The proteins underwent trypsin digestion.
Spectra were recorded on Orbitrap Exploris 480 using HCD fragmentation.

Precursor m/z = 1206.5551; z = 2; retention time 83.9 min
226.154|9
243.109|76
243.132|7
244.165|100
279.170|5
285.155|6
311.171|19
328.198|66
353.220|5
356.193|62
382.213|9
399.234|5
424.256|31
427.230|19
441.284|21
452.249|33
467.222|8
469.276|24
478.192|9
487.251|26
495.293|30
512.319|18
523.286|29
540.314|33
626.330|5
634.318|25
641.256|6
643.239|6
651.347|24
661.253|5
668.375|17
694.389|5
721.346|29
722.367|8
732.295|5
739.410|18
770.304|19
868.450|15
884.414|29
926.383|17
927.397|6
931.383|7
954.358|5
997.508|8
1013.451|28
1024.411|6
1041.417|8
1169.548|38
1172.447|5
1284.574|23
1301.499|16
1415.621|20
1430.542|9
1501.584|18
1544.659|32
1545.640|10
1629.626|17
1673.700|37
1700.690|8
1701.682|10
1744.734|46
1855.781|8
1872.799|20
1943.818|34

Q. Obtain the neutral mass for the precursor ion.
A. It is 2411.096 Da, since (m/z − 1.00728) × 2 gives that value.

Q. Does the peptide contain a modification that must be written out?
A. No.

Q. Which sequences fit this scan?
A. AGNILAQAEEMDGVEYSFGADPK
Estimated confidence: 0.99
Alternatives: nothing close

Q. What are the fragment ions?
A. 226.154 (y2-H2O), 243.109 (b3), 244.165 (y2), 285.155 (int. GNI), 328.198 (a4), 356.193 (b4), 441.284 (a5), 452.249 (b5-NH3), 469.276 (b5), 487.251 (y5), 512.319 (a6), 523.286 (b6-NH3), 540.314 (b6), 634.318 (y6), 651.347 (b7-NH3), 668.375 (b7), 721.346 (y7), 739.410 (b8), 868.450 (b9), 884.414 (y8), 1013.451 (y9), 1169.548 (y11), 1284.574 (y12), 1415.621 (y13), 1544.659 (y14), 1673.700 (y15), 1744.734 (y16), 1855.781 (y17-NH3), 1872.799 (y17), 1943.818 (y18)

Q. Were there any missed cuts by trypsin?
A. It has none.

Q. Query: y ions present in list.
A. y2, y5, y6, y7, y8, y9, y11, y12, y13, y14, y15, y16, y17 and y18.

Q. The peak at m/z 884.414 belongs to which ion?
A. The identity of the m/z 884.414 peak is y8: the last 8 residues (YSFGADPK), charge 1+.

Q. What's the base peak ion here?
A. m/z 244.165 is labelled y2, which refers to the last 2 residues (PK), charge 1+.